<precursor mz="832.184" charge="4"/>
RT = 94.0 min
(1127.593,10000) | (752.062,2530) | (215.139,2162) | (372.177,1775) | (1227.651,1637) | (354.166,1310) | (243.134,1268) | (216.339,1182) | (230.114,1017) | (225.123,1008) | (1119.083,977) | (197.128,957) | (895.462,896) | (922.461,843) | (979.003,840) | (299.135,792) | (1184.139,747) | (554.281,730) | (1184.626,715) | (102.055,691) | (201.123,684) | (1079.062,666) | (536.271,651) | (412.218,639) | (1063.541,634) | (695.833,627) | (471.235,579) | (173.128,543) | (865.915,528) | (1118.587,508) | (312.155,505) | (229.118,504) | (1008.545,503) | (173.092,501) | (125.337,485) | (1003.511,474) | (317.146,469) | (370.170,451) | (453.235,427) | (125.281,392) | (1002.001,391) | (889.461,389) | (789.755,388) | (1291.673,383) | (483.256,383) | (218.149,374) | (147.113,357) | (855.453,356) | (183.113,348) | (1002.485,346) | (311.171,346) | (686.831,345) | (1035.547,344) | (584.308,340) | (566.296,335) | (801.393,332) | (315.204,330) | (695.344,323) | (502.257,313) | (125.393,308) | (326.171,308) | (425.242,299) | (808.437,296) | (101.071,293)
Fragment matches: 147.11 [y1]; 218.15 [y2]; 1003.51 [y9]; 502.26 [y9(2+)]; 801.39 [y14(2+)]; 865.92 [y15(2+)]; 922.46 [y16(2+)]; 979.00 [y17(2+)]; 1035.55 [y18(2+)]; 1079.06 [y19(2+)]; 1127.59 [y20(2+)]; 752.06 [y20(3+)]; 1184.14 [y21(2+)]; 789.76 [y21(3+)]; 1227.65 [y22(2+)]; 1291.67 [y23(2+)]; 243.13 [b2]; 372.18 [b3]; 201.12 [y2-17]; 1118.59 [y20-18(2+)]; 1119.08 [y20-17(2+)]; 225.12 [b2-18]; 354.17 [b3-18]; 453.24 [b4-18]; 554.28 [b5-18]; 102.06 [a1]; 215.14 [a2]; 173.09 [TA internal]; 229.12 [EV internal]; 230.11 [TQ internal]; 299.14 [TQS-18 internal]; 317.15 [TQS internal]; 101.07 [imm. Q]
Shortlist: {"EIEVTATQSIPSLLLEETPRDGVSRQEEAK": "99%"}
Modifications: none; Monoisotopic mass: 3324.7049 Da; Cleavages seen: 15 of 29; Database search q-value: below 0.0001; Precursor neutral mass: 3324.707 Da; Order taken from the database: E1-I2, V4-T7, E17-D21, G22-E28
Probable second peptide in the scan: QDVFRSLQDTAEVLSLENHPAK, charge 3, m/z 833.09; its peaks: 315.20 [y3]; 695.34 [y6]; 808.44 [y7]; 895.46 [y8]; 1008.55 [y9]

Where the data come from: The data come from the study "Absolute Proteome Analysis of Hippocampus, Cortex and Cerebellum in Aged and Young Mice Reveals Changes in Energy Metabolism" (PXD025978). The sample analysed here came from Mus musculus. Conditions of this sample: strain: C57BL/10J; extract: SDS lysate, MED FASP LysC and trypsin digest. Protein digestion was performed with trypsin. The mass spectrometer used was Q Exactive HF, with HCD as the fragmentation method.